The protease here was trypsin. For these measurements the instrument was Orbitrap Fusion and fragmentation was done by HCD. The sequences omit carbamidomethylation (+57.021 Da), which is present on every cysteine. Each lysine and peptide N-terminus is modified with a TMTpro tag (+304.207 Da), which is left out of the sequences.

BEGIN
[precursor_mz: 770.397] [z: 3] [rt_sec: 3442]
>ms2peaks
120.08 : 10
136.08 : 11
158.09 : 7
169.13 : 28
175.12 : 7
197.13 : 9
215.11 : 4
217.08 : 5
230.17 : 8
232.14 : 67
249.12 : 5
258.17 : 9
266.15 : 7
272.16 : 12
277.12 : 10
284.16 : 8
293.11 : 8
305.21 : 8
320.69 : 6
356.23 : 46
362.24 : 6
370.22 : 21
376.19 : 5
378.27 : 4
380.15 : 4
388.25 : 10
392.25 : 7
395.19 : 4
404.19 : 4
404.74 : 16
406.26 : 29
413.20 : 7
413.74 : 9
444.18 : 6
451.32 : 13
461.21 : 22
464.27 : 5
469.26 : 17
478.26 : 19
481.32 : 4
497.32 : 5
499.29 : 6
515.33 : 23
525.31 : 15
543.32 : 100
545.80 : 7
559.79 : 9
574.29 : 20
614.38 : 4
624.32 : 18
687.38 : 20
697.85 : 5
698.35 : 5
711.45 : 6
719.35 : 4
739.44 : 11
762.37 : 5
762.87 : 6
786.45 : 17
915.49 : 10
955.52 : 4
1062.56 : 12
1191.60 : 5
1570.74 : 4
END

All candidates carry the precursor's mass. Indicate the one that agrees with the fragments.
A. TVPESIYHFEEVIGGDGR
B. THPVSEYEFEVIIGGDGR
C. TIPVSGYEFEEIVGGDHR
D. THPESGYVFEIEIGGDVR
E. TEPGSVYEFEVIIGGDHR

THPVSEYEFEVIIGGDGR, choice B. The counts of b and y ions that match are 6 for A, 24 for B, 2 for C, 5 for D and 2 for E.

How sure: confident
Identified fragments: [(120.08, "imm. F"), (136.08, "imm. Y"), (158.09, "y1-NH3"), (169.13, "internal PV-CO"), (175.12, "y1"), (197.13, "internal PV"), (215.11, "y2-NH3"), (217.08, "internal SE"), (232.14, "y2"), (249.12, "internal EF-CO"), (266.15, "internal PVS-H2O"), (272.16, "b2^2"), (277.12, "internal EF"), (284.16, "internal PVS"), (293.11, "internal EY"), (305.21, "tag ion"), (320.69, "b3^2"), (370.22, "b4^2"), (376.19, "internal FEV"), (378.27, "a1"), (380.15, "internal SEY"), (404.19, "y4"), (404.74, "b5-H2O^2"), (406.26, "b1"), (413.20, "internal PVSE"), (413.74, "b5^2"), (444.18, "y5-NH3"), (461.21, "y5"), (469.26, "b6-H2O^2"), (478.26, "b6^2"), (515.33, "a2"), (525.31, "b2-H2O"), (543.32, "b2"), (559.79, "b7^2"), (574.29, "y6"), (624.32, "b8^2"), (687.38, "y7"), (697.85, "b9^2"), (698.35, "b9^2+i"), (711.45, "a4"), (739.44, "b4"), (762.37, "b10^2"), (762.87, "b10^2+i"), (786.45, "y8"), (915.49, "y9"), (955.52, "b6"), (1062.56, "y10"), (1191.60, "y11"), (1570.74, "y14")]